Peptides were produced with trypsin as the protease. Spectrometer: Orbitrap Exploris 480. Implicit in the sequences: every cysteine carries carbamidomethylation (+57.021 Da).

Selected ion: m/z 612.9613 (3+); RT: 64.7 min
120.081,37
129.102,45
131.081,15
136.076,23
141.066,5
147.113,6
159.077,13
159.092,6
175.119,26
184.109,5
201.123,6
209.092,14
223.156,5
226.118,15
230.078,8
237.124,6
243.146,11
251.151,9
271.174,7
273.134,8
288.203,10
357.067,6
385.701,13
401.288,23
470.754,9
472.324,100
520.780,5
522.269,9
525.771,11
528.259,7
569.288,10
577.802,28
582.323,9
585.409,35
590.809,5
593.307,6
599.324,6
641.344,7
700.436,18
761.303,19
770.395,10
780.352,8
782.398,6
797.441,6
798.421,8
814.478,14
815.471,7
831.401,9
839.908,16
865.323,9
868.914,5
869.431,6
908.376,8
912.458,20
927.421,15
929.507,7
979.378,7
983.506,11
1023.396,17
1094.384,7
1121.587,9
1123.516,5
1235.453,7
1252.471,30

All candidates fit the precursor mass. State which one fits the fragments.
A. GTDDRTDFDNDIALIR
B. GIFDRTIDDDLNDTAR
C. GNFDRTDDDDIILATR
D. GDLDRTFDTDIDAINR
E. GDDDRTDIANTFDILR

Candidate A.

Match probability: 99%
Peak labels: imm F at 120.081, a2 at 131.081, b2-H2O at 141.066, b2 at 159.077, y1 at 175.119, internal DN at 230.078, y2-NH3 at 271.174, y2 at 288.203, y3 at 401.288, y4 at 472.324, y5 at 585.409, y6 at 700.436, b7 at 761.303, y13(2+) at 782.398, y7 at 814.478, y14-NH3(2+) at 831.401, y14(2+) at 839.908, b8 at 908.376, y8 at 929.507, b9 at 1023.396, b11-NH3 at 1235.453, b11 at 1252.471